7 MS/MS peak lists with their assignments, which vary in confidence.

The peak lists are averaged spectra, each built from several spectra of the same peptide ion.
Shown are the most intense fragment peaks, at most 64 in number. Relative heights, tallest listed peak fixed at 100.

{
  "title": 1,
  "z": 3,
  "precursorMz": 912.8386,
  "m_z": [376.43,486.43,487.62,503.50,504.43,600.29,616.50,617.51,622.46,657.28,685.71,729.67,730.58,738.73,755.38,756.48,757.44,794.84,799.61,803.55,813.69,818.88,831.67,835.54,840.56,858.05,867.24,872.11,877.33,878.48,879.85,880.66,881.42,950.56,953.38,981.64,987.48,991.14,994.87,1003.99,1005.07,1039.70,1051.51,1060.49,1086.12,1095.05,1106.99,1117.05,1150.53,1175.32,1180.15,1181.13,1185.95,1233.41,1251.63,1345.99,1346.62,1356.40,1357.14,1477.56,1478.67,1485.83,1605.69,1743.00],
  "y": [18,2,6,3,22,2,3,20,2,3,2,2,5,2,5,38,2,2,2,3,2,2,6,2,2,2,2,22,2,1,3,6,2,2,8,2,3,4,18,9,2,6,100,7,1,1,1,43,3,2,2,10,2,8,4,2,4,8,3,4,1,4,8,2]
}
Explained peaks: 376.43 y1 | 486.43 y2-H2O | 504.43 y2 | 617.51 y3 | 730.58 y4 | 756.48 b5 | 757.44 b5 isotope | 831.67 y5 | 840.56 y12-H2O++ | 872.11 b13++ | 953.38 b14++ | 991.14 y14++ | 994.87 y6 or b15-H2O++ | 1003.99 b15++ | 1039.70 b7 | 1051.51 b16-H2O++ | 1117.05 b17++ | 1181.13 b18++ | 1485.83 b11 | 1743.00 b13
Candidate peptides:
1) [TMT6plex]-VAEQVPWFGIEQEYTLLQK[TMT6plex]: 99%
Order taken from the database: V1-V5, P6-W7, F8-E11, Q12-E13

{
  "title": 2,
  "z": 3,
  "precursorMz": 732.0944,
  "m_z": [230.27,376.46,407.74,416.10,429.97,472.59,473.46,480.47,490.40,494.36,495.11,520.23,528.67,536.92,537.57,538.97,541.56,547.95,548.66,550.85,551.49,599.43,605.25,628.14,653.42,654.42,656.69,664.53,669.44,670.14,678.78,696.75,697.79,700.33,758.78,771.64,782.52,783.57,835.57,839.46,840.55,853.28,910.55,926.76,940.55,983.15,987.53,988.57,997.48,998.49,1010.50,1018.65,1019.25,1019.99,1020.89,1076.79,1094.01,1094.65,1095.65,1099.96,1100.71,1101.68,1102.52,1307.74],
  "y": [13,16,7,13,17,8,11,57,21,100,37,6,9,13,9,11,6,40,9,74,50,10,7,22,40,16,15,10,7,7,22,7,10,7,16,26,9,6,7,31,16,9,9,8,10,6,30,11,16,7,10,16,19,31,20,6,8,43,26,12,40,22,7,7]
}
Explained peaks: 429.97 b4++ | 490.40 y2 | 494.36 b5++ | 538.97 y8-H2O++ | 547.95 y8++ | 550.85 b6++ | 599.43 b7++ | 628.14 b8++ | 653.42 y3 | 654.42 y3 isotope | 678.78 b9++ | 771.64 b11++ | 782.52 y4 | 839.46 y5 | 853.28 b12++ | 926.76 y13++ | 940.55 y6 | 987.53 b5 | 988.57 b5 isotope | 997.48 y7 | 998.49 y7 isotope | 1094.65 y8 | 1095.65 y8 isotope | 1100.71 b6 | 1101.68 b6 isotope
Candidate peptides:
1) [TMT6plex]-LK[TMT6plex]GTELPGTGEYNK[TMT6plex]: 99%
Order taken from the database: K2-T4, N13-K14

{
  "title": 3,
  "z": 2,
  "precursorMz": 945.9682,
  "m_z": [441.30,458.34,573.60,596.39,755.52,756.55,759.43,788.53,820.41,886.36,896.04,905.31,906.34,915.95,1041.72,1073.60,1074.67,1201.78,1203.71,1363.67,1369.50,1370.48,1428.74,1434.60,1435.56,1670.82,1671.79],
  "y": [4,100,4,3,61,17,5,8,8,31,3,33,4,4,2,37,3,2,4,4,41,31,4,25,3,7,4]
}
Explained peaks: 441.30 y4-NH3 | 458.34 y4 | 573.60 y5 | 596.39 a3 | 759.43 a4 | 886.36 b5 | 1201.78 b8-H2O
Candidate peptides:
1) [TMT6plex]-SFC[Carbamidomethyl]YVADM[Oxidation]VDGLIR: 60%
2) other: 40%

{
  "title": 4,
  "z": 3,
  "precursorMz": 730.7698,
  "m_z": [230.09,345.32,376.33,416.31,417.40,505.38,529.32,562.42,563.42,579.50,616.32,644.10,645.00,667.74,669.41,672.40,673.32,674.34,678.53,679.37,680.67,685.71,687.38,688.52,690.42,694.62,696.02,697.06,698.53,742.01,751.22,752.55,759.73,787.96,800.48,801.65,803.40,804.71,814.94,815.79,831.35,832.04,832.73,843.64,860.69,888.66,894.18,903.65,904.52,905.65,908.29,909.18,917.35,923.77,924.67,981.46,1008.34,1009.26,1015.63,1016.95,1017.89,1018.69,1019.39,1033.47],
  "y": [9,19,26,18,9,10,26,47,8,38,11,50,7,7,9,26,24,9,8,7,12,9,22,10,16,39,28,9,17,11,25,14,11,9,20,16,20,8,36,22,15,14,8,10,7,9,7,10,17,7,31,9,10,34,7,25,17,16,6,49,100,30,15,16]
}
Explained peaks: 345.32 b1 | 376.33 y1 | 416.31 b2 | 505.38 y2 | 529.32 b3 | 562.42 y3 | 563.42 y3 isotope | 579.50 b7++ | 616.32 b4 or y13+++ | 644.10 b8++ | 669.41 b5-H2O | 672.40 y4-H2O | 687.38 b5 | 688.52 b5 isotope | 690.42 y4 | 694.62 b9++ | 696.02 y8++ | 742.01 b10-H2O++ | 751.22 b10++ | 752.55 y9++ | 787.96 y10++ | 800.48 b6 | 803.40 y5 | 814.94 b11++ | 843.64 b12++ | 904.52 y6 | 905.65 y6 isotope | 908.29 b13++ | 923.77 y13++ | 1015.63 y7-H2O | 1033.47 y7
Candidate peptides:
1) [TMT6plex]-DALSAIK[TMT6plex]ETLQGEK[TMT6plex]: 99%
Order taken from the database: none

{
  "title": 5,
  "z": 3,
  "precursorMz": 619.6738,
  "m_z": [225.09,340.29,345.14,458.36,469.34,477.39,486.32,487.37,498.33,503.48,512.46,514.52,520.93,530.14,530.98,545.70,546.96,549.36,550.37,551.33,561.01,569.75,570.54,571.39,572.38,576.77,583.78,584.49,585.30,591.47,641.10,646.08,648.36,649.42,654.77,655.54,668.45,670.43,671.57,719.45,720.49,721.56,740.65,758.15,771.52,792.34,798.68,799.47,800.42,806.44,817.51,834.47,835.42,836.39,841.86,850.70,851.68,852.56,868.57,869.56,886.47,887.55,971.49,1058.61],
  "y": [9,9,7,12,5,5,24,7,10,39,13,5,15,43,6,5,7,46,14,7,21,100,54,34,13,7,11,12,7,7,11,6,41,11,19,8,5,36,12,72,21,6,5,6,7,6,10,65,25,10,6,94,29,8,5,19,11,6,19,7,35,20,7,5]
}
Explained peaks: 345.14 b1 | 458.36 b2 | 477.39 y8-H2O++ | 486.32 y8++ | 503.48 b7-H2O++ | 512.46 b7++ | 520.93 y9-H2O++ | 530.14 y9++ | 549.36 y4 | 550.37 y4 isotope | 561.01 b8-H2O++ | 569.75 b8++ | 648.36 y5 | 649.42 y5 isotope | 654.77 b10++ | 670.43 b4 | 671.57 b4 isotope | 719.45 y6 | 720.49 y6 isotope | 771.52 a5 | 792.34 b12++ | 799.47 b5 | 800.42 b5 isotope | 834.47 y7 | 835.42 y7 isotope | 868.57 b6-H2O | 869.56 b6-H2O isotope | 886.47 b6 | 887.55 b6 isotope | 971.49 y8 | 1058.61 y9
Candidate peptides:
1) [TMT6plex]-DLLVESHDAVFQVR: 99%
Order taken from the database: L3-V4, F11-Q12, V13-R14

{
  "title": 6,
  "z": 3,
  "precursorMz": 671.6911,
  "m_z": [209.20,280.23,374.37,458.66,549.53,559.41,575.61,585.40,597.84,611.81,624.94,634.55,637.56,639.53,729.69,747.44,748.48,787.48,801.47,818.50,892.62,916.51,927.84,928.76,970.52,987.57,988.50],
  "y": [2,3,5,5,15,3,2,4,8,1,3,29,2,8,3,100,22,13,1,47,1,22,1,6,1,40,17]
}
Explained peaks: 374.37 y4++ | 458.66 b7++ | 549.53 y8++ | 585.40 b4-H2O | 624.94 b11-H2O++ | 747.44 y4 | 748.48 y4 isotope | 787.48 b6 | 818.50 y5 | 916.51 b7 | 987.57 b8 | 988.50 b8 isotope
Candidate peptides:
1) [TMT6plex]-SQASALEAHAAPNC[Carbamidomethyl]K[TMT6plex]: 90%
Order taken from the database: S1-L6, H9-A10, P12-K15

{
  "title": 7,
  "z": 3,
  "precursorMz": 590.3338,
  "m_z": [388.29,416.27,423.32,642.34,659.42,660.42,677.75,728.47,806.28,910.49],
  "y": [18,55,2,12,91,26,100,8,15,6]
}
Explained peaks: 388.29 a2 | 416.27 b2 | 642.34 y6-NH3 | 659.42 y6 | 660.42 y6 isotope | 677.75 y12++
Candidate peptides:
1) [TMT6plex]-GEPLTVQRPGTQTR: 60%
2) other: 40%

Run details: The sample is from Zea mays. Ion dissociation was performed by CID. Fragment masses are of low resolution, good to about 0.5 m/z.